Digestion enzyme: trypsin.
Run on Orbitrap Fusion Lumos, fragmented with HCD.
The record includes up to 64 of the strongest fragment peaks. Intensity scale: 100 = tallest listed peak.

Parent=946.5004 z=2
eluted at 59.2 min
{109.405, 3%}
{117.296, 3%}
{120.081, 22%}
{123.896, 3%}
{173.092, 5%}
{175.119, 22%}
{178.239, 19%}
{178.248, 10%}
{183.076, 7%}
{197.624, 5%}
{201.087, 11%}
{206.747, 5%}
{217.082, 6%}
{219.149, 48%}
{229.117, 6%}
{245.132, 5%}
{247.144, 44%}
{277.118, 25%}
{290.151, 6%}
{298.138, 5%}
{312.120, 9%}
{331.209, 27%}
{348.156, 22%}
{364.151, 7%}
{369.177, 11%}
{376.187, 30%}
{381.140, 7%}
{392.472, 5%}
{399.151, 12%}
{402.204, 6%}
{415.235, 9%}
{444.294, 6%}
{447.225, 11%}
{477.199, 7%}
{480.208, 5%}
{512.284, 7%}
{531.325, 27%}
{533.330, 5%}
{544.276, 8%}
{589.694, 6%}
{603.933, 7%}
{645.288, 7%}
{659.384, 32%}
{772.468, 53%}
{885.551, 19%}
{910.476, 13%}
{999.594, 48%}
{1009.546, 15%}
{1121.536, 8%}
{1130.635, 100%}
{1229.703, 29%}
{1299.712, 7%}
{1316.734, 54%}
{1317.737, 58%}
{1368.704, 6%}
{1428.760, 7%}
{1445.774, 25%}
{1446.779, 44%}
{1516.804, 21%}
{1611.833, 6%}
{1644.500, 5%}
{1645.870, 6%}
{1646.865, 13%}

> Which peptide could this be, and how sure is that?
#1 VFEAESVMNIIQSIGVR 99%

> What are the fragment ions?
120.081 Imm-F, 173.092 int EA-CO, 175.119 y1, 183.076 int EA-H2O, 201.087 int EA, 217.082 int ES, 219.149 a2, 247.144 b2, 277.118 int FE, 331.209 y3, 348.156 int FEA, 376.187 b3, 444.294 y4, 447.225 b4, 477.199 int FEAE, 531.325 y5, 645.288 b6-H2O, 659.384 y6, 772.468 y7, 885.551 y8, 999.594 y9, 1130.635 y10, 1229.703 y11, 1299.712 y12-NH3, 1316.734 y12, 1317.737 y12 13C, 1428.760 y13-NH3, 1445.774 y13, 1516.804 y14, 1645.870 y15

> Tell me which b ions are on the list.
b2, b3 and b4.

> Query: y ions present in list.
y1, y3, y4, y5, y6, y7, y8, y9, y10, y11, y12, y13, y14 and y15.